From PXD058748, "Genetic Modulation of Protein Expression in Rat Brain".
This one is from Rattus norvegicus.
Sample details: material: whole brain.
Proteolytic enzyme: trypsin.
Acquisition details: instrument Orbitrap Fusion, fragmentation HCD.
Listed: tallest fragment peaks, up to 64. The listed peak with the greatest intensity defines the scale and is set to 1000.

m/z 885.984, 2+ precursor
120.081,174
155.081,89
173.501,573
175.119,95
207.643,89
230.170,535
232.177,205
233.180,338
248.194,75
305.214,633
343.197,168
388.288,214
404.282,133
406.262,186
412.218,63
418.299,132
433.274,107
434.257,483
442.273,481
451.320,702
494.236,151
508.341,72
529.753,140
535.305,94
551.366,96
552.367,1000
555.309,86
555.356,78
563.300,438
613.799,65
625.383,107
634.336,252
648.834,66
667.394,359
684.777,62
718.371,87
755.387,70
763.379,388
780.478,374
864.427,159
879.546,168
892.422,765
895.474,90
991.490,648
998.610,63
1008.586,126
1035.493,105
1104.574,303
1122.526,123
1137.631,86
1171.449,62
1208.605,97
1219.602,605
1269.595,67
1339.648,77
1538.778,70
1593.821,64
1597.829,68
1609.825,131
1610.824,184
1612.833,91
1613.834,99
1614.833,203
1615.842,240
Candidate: [TMTpro]-EEAEEVLDTK[TMTpro] (near certain)
Mods: a TMTpro tag on the N-terminus and a TMTpro tag on K10
Theoretical neutral mass: 1769.9544 Da
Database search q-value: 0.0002
Residues the ladder does not order: none
Labelled peaks: y2 at 552.37; b5 at 892.42; y1 at 451.32; b6 at 991.49; whole tag at 305.21; b8 at 1219.60; b1 at 434.26; b2 at 563.30; b4 at 763.38; y4 at 780.48; y3 at 667.39; b7 at 1104.57; b3 at 634.34; a1 at 406.26; y5 at 879.55; a5 at 864.43; y6 at 1008.59; a2 at 535.31; y7 at 1137.63